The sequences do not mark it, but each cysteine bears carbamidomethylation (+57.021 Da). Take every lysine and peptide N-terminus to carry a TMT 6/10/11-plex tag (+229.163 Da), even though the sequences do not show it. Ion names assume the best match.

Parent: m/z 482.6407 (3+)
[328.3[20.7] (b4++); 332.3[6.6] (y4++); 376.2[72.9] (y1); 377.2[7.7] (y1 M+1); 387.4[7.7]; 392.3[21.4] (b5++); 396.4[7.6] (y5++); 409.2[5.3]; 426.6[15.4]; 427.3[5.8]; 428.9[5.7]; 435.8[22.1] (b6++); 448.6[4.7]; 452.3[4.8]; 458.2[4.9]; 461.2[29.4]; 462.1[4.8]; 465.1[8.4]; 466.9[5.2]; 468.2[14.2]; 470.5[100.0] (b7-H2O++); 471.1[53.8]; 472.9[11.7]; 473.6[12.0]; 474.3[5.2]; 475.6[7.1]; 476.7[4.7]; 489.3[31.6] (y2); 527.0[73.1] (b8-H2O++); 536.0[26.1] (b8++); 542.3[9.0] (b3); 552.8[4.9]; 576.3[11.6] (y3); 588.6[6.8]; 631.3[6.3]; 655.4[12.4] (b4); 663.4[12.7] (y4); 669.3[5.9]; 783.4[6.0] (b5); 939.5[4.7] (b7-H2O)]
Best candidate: LQALQSSLK [99%]
Modifications: only the fixed ones | Elemental formula: C59[13C]8H118N14[15N]2O18 | Intensity explained: 66% | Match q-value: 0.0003 | Observed mass: 1444.900 Da

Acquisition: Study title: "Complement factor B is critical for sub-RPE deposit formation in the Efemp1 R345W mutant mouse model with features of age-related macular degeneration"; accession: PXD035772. The sample under study is from Mus musculus. Protease: trypsin. Setup: Orbitrap Fusion Lumos, CID. Low-resolution MS/MS; allow 0.5 m/z on fragment masses.